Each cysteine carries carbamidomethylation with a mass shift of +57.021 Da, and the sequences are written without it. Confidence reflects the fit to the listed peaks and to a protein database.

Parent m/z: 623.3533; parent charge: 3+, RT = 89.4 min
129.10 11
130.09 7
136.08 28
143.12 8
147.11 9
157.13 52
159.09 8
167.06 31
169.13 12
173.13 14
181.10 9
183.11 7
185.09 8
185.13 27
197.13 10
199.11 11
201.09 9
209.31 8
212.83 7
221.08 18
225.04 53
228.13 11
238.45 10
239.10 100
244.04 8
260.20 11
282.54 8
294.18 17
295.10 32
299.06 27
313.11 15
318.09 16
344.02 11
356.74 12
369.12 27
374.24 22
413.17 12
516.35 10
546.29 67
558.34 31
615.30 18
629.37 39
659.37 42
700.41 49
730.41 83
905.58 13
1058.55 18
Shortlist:
1) AIDDSLLPTLVAIGDNLK - 90%
Mods: none
Chemical formula: C83H142N20O28
Bonds covered: 8 of 17
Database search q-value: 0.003
Measured neutral mass: 1867.038 Da
Peak labels: {"730.41": "y7", "546.29": "y5", "157.13": "a2", "659.37": "y6", "185.13": "b2", "374.24": "y3", "615.30": "b6", "318.09": "int DDS", "129.10": "y1-H2O", "260.20": "y2", "147.11": "y1", "130.09": "y1-NH3"}
Another precursor seems to contribute: IPSFGIDGTVALAAGLNVR (3+, m/z 624.35): y5 558.34, y6 629.37, y7 700.41, b11 1058.55

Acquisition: Protease used: trypsin. Acquired with HCD fragmentation.